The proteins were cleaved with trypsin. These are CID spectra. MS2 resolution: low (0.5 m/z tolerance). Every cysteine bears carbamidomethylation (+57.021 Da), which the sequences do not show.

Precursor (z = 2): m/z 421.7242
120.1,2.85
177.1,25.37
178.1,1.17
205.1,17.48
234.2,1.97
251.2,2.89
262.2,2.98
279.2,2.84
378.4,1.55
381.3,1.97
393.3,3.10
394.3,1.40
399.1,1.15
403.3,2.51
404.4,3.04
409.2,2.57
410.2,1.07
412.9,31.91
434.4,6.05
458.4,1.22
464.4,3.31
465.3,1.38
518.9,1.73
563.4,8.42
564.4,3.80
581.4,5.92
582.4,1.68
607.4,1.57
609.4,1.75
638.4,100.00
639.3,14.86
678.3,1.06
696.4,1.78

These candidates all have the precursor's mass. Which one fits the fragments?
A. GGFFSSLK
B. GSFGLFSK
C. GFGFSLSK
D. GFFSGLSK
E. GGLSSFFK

Candidate C.

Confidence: very strong, 99%
Identified fragments: 434.4 [y4], 638.4 [y6], 393.3 [y7^2], 205.1 [b2], 262.2 [b3], 409.2 [b4], 609.4 [b6], 696.4 [b7], 563.4 [y5-H2O], 177.1 [a2], 412.9 [precursor-H2O^2], 120.1 [imm. F], 639.3 [y6 13C]